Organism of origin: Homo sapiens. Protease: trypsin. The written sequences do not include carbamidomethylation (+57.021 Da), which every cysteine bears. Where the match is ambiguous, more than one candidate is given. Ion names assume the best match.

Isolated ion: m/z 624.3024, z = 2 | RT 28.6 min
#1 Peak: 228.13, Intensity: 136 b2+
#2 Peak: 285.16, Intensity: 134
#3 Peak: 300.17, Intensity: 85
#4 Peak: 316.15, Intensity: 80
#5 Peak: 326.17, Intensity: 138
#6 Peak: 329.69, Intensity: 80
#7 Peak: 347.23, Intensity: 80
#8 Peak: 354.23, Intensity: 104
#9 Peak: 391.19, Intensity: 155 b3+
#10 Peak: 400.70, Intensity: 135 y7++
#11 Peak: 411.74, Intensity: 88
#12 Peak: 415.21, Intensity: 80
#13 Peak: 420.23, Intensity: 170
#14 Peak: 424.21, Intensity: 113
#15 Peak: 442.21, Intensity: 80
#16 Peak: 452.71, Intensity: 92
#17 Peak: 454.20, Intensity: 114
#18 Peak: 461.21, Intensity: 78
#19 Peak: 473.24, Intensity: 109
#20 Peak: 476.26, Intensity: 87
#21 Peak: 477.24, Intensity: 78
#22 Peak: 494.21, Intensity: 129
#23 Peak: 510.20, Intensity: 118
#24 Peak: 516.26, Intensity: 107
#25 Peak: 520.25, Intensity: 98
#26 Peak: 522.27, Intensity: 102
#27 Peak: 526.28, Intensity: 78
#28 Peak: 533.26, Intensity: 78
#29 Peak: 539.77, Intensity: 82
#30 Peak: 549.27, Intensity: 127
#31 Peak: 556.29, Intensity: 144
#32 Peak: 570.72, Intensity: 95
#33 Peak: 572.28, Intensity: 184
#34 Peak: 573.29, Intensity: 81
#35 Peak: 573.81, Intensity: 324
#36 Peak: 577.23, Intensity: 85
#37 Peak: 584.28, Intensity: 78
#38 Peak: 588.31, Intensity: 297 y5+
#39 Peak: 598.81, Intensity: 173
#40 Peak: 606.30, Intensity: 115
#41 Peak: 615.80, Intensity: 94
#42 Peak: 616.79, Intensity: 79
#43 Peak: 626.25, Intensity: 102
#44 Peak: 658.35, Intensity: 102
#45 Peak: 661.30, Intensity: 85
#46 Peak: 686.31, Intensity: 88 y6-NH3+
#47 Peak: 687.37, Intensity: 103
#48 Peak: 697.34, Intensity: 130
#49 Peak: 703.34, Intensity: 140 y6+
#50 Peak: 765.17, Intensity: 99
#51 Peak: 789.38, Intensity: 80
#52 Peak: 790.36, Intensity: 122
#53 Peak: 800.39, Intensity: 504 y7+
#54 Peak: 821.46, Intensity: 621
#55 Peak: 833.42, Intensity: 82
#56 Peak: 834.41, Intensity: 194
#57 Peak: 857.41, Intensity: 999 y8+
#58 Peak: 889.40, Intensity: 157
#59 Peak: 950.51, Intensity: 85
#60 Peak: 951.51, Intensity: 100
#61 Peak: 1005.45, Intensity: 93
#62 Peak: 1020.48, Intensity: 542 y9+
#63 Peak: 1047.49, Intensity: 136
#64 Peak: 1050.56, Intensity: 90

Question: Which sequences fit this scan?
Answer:
- NLYGPDAQVDR | 99%

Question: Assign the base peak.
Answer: The peak at m/z 857.41 is assigned to y8+, which represents the last 8 residues (GPDAQVDR), charge 1+.

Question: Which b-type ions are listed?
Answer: b2 and b3.